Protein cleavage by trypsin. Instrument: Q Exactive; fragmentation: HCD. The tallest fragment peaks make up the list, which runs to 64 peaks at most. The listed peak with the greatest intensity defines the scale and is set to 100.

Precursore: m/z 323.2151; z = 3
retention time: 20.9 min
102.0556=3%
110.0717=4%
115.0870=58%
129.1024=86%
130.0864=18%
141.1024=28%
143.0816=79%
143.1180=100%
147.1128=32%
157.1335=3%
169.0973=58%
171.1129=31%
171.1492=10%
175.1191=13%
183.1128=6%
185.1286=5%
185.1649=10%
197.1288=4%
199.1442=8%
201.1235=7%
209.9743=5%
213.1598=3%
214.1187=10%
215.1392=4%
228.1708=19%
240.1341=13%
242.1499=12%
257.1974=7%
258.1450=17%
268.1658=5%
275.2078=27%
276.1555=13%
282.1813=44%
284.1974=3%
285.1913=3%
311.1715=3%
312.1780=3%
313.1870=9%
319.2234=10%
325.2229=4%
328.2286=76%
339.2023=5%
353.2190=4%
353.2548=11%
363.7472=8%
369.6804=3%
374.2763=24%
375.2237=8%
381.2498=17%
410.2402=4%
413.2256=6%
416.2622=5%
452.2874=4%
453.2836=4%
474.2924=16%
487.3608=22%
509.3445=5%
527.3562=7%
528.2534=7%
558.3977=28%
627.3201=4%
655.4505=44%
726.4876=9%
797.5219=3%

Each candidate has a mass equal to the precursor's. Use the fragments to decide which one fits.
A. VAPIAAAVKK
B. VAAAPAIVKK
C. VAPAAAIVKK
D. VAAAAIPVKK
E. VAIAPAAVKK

VAAAPAIVKK, option B. The b and y ions that match come to 8 for A, 14 for B, 10 for C, 11 for D and 7 for E.

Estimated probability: 0.99
Fragment matches:
m/z 115.0870: internal AA-CO
m/z 129.1024: y1-H2O
m/z 130.0864: y1-NH3
m/z 141.1024: internal AP-CO
m/z 143.0816: internal AA
m/z 143.1180: a2
m/z 147.1128: y1
m/z 157.1335: internal AI-CO
m/z 169.0973: internal AP
m/z 171.1129: b2
m/z 185.1286: internal AI
m/z 185.1649: internal IV-CO
m/z 213.1598: internal IV
m/z 214.1187: internal AAA
m/z 228.1708: internal VK
m/z 240.1341: internal AAP
m/z 242.1499: b3
m/z 257.1974: y2-H2O
m/z 275.2078: y2
m/z 282.1813: internal PAI
m/z 284.1974: internal AIV
m/z 285.1913: a4
m/z 311.1715: internal AAAP
m/z 313.1870: b4
m/z 328.2286: y6++
m/z 353.2190: internal APAI
m/z 363.7472: y7++
m/z 374.2763: y3
m/z 381.2498: internal PAIV
m/z 410.2402: b5
m/z 487.3608: y4
m/z 509.3445: internal PAIVK
m/z 558.3977: y5
m/z 655.4505: y6
m/z 726.4876: y7
m/z 797.5219: y8